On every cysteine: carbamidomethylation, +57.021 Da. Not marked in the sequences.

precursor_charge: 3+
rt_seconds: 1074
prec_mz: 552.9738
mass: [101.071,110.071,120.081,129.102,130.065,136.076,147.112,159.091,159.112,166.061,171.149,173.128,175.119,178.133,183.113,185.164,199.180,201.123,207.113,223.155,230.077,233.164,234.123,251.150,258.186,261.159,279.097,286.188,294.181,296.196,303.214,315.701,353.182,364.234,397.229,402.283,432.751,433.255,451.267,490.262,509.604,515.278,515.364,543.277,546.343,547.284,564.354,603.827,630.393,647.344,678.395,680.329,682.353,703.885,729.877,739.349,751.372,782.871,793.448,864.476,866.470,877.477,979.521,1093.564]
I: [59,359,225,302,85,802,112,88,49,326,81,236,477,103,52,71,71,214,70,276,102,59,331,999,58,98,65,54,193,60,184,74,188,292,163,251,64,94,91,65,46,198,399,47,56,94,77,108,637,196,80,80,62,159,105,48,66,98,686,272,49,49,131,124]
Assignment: LHLSLNDAYDLVKR
Confidence: firm, 99%
Mods: none; Formula: C74H121N21O22; Intensity explained: 69%; Measured neutral mass: 1655.900 Da
Fragment annotation:
110.071  imm H
136.076  imm Y
173.128  internal LS-CO
175.119  y1
183.113  internal LS-H2O
201.123  internal LS
223.155  a2
230.077  internal ND
251.150  b2
258.186  y4++
279.097  internal YD
286.188  y2-NH3
303.214  y2
315.701  y5++
364.234  b3
397.229  y6++
402.283  y3
432.751  y7++
433.255  b4-H2O
451.267  b4
490.262  y8++
515.278  y13+++
515.364  y4
546.343  b5-H2O
547.284  y9++
564.354  b5
603.827  y10++
630.393  y5
647.344  y11++
678.395  b6
703.885  y12++
793.448  y6
979.521  y8
1093.564  y9

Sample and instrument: The analysed material came from Homo sapiens. Digestion of the proteins employed trypsin. The data were collected using HCD fragmentation.